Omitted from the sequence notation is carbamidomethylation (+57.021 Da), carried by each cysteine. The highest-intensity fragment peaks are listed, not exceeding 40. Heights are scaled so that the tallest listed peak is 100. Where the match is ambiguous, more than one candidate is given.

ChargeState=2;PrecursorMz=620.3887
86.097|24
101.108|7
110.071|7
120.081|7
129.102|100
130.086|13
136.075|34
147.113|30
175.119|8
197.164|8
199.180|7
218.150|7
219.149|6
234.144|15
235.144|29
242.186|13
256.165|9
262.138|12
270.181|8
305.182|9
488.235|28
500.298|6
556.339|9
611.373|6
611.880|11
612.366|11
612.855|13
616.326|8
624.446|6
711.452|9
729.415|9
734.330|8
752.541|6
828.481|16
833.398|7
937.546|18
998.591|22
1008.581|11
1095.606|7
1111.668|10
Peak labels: {"147.113": "y1 +K", "262.138": "y2 +D", "488.235": "y4 +PE", "616.326": "y5 +K", "729.415": "y6 +L", "828.481": "y7 +V", "998.591": "y9 +GI", "1111.668": "y10 +L", "556.339": "y10++", "242.186": "b2 +KL", "624.446": "b6", "752.541": "b7 +K", "129.102": "y1-H2O", "130.086": "y1-NH3", "101.108": "a1", "611.373": "precursor-H2O++", "611.880": "precursor-NH3++", "270.181": "GIV internal", "86.097": "imm L/I"}
ID: KLGIVLKPEDK
Chance of being right: 0.99
Competing matches: nothing close
Modifications: none | Chemical formula: C57H102N14O16 | Precursor mass error: +2.4 ppm | Explained intensity: 59% | Cleavages seen: 8 of 10 | Organism: Nasonia vitripennis
Probably mixed in: RIVALTGPEASK/2 at m/z 621.36, with y2 234.144, y3 305.182, b7 711.452, b9 937.546, b10 1008.581

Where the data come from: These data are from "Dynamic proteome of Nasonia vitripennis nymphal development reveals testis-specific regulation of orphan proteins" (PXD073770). Biological source: Nasonia vitripennis. Proteins were proteolysed with trypsin. Instrument used: Q Exactive HF.